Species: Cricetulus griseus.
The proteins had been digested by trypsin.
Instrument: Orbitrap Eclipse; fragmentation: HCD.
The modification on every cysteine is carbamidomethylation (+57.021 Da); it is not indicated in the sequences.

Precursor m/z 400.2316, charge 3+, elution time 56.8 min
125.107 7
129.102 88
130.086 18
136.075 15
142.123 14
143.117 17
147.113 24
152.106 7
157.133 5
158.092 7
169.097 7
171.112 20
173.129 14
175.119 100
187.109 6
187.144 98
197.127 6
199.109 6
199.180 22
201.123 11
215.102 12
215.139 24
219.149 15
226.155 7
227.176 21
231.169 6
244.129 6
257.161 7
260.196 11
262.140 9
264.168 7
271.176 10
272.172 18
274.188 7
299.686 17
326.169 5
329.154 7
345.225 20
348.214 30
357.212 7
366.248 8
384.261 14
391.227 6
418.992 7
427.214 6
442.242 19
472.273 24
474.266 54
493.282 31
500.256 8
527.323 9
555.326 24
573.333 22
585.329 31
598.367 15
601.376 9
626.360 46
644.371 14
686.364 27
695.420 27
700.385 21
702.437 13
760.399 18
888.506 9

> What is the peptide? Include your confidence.
GRDLLAVEAVR
Estimated confidence: 99%

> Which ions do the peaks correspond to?
175.119	y1+
274.188	y2+
345.225	y3+
474.266	y4+
573.333	y5+
644.371	y6+
493.282	y9++
329.154	b3+
442.242	b4+
555.326	b5+
626.360	b6+
158.092	y1-NH3+
257.161	y2-NH3+
598.367	a6+

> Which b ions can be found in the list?
b3, b4, b5 and b6.

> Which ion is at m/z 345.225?
The identity of the m/z 345.225 peak is y3+: the last 3 residues (AVR), charge 1+.

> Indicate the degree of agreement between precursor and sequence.
m/z (calc) = 400.2349; error = -8.3 ppm.

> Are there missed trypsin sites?
1 missed: after R2.